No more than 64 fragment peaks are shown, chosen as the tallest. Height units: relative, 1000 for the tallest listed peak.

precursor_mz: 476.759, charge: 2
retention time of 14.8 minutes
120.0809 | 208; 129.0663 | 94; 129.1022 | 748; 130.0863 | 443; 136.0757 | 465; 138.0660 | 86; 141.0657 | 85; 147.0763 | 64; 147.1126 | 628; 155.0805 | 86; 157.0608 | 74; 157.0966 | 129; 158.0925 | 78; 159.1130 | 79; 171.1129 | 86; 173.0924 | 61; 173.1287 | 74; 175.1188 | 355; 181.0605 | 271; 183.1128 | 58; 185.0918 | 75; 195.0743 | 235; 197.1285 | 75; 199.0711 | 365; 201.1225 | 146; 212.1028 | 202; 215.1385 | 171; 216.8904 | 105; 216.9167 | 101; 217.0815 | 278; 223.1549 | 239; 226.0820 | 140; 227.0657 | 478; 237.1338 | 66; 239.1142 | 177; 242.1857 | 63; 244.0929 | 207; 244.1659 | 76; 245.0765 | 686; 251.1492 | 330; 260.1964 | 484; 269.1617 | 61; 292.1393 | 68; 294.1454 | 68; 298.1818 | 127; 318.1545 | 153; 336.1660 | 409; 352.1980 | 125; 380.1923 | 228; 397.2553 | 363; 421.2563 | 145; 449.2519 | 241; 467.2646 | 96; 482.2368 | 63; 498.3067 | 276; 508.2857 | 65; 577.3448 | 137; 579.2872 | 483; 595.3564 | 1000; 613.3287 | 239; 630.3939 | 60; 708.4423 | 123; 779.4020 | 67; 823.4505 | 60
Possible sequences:
  EDLPTHLK, very high, 99%
Modifications: none
Molecular formula: C42H69N11O14
Calculated mass: 951.5025 Da
Matched intensity: 50%
Bond coverage: 6 of 7
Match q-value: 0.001
Organism: Mus musculus
Precursor neutral mass: 951.503 Da
Marked peaks: 129.1022 (y1-H2O) | 130.0863 (y1-NH3) | 147.1126 (y1) | 217.0815 (a2) | 227.0657 (b2-H2O) | 242.1857 (y2-H2O) | 245.0765 (b2) | 260.1964 (y2) | 298.1818 (y5^2+) | 318.1545 (int. PTH-H2O) | 336.1660 (int. PTH) | 352.1980 (int. THL) | 397.2553 (y3) | 449.2519 (int. LPTH) | 498.3067 (y4) | 577.3448 (y5-H2O) | 595.3564 (y5) | 708.4423 (y6)

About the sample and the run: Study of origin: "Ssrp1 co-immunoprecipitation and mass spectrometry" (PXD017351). Sample: Mus musculus. Recorded for this sample: strain: E14 embryonic stem cells; material: cells; treatment: control: 3HA tag only (empty pCAG-3HA); extract: anti-HA immunoprecipitation. Enzyme used for proteolysis: trypsin. Spectra were acquired by HCD fragmentation; the instrument was Q Exactive.